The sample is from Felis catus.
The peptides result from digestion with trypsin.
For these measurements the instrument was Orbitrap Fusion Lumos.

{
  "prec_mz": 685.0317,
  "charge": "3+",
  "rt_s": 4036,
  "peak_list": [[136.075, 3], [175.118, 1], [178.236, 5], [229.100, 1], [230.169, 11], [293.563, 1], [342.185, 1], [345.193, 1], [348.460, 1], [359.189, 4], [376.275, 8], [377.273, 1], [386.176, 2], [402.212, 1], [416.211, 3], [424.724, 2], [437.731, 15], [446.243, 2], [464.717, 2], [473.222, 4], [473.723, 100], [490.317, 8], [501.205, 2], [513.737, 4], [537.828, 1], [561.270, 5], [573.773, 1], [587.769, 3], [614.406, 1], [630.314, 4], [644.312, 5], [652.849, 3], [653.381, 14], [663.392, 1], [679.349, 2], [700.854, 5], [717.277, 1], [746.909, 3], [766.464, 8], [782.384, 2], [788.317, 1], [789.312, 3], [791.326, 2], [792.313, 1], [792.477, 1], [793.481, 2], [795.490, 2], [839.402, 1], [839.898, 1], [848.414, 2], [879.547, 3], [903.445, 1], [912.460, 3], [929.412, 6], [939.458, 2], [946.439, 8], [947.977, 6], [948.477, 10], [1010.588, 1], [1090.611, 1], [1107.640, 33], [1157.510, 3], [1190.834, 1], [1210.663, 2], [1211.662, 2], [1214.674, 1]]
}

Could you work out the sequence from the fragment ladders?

Neutral mass 2052.073 Da (precursor m/z 685.0317, 3+).

y ladder, read from the C-terminal end, beginning with water plus a proton (19.018):
y1 376.275: +357.257 = K(+229.16)
y2 490.317: +114.042 = N
y3 653.381: +163.064 = Y
y4 766.464: +113.083 = L/I
y5 879.547: +113.083 = L/I
y6 1010.588: +131.041 = M
y7 1107.640: +97.052 = P
Step from the last y ion to MH+: 945.44 = residues not identified by this step

b series, N-terminal residue first, counted from a proton (1.007):
b2 446.243: +445.236 = a gap that may be D + T, or E + S, after taking off the terminal +229.16 (this step gives no order)
b3 561.270: +115.027 = D
b 946.439: +385.169 = residues not identified by this step

Putting the steps together: <445.236>D<385.169>PMLLYNK[+229.1629]. This is not a full sequence. L is written for L/I.

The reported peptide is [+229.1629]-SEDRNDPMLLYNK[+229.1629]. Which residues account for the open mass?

445.236: [+229.1629]-SE, 445.238 by calculation
385.169: RND, 385.171 by calculation
Whole peptide: calculated 2052.072 Da, measured 2052.073.

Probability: 0.99
Fragment annotation:
immonium Y 136.075
int. PM 229.100
cleaved tag 230.169
int. PML 342.185
b4^2 359.189
y1 376.275
int. DRN 386.176
b5^2 416.211
b2 446.243
b6-H2O^2 464.717
b6^2 473.723
y2 490.317
int. DRND 501.205
b7-NH3^2 513.737
b3 561.270
b8^2 587.769
b9^2 644.312
y3 653.381
prec-NH3^3 679.349
b10^2 700.854
y10^2 746.909
y4 766.464
b11^2 782.384
b12^2 839.402
b12^2 13C 839.898
y5 879.547
b6-NH3 929.412
b6 946.439
y6 1010.588
y7-NH3 1090.611
y7 1107.640
b8-NH3 1157.510